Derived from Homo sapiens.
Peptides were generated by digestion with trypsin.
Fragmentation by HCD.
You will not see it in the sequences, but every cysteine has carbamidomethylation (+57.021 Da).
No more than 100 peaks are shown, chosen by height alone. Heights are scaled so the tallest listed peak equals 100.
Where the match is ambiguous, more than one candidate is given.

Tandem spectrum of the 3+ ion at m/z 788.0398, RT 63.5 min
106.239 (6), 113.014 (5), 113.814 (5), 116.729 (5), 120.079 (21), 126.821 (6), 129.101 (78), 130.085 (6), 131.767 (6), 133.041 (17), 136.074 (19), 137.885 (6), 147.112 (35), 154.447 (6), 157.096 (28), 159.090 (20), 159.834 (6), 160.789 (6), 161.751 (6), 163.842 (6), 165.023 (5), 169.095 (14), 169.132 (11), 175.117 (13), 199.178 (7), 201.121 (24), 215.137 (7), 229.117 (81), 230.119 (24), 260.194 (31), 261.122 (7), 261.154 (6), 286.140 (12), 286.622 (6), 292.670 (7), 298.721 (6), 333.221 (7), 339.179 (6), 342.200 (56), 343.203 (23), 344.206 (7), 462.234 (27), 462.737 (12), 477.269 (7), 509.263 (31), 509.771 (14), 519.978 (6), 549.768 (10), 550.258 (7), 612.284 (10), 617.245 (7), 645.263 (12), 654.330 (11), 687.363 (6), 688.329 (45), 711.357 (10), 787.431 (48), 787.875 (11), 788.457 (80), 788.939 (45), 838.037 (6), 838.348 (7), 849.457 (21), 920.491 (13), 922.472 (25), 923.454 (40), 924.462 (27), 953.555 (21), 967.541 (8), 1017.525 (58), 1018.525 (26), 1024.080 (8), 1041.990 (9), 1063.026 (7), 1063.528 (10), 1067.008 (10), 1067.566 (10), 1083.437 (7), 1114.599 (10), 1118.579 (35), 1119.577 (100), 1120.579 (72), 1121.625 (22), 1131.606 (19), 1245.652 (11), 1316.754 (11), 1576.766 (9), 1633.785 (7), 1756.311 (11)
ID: GVEGTWVDICNNPAM(ox)EAEILK
Assignment confidence: probable
Calculated monoisotopic mass: 2361.0981 Da
Mass error: -0.2 ppm
Explained intensity: 24%
Protein: Long-chain-fatty-acid--CoA ligase 4 (ACSL4, O60488)
Organism: Homo sapiens
Order taken from the database: G1-V2, G4-V7, D8-N12, A14-I19
Peak identities:
| m/z | ion |
|---|---|
| 129.101 | a2 |
| 130.085 | y1-NH3 |
| 133.041 | C(cam) immonium |
| 147.112 | y1 |
| 157.096 | b2 |
| 159.090 | W immonium |
| 260.194 | y2 |
| 286.140 | b3 |
| 477.269 | y9-CH4SO(2+) |
| 509.263 | y9(2+) |
| 612.284 | b6-H2O |
| 711.357 | b7-H2O |
| 920.491 | y8 |
| 1017.525 | y9 |
| 1018.525 | y9 iso1 |
| 1067.566 | y10-CH4SO |
| 1633.785 | y14 |